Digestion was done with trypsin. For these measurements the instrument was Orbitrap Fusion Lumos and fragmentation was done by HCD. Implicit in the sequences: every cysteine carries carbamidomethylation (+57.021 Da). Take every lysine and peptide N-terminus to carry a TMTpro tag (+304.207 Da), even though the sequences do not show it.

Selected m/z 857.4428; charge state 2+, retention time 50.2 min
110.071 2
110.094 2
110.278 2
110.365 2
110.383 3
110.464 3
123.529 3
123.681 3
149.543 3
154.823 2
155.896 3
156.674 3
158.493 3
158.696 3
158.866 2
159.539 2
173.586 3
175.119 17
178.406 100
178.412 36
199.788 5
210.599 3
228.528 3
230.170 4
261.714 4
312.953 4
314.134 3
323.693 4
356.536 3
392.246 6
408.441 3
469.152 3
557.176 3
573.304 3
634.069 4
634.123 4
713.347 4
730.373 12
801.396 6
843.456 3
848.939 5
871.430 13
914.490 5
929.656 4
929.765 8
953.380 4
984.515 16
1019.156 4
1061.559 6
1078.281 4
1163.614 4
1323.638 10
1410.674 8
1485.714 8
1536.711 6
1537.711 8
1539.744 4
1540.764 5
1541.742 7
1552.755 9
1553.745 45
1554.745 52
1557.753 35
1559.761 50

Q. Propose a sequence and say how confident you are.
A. SCTFALPSELER - firm, 99%

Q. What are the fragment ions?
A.
175.119	y1
392.246	b1
713.347	y6-NH3
730.373	y6
843.456	y7
871.430	b5
914.490	y8
984.515	b6
1061.559	y9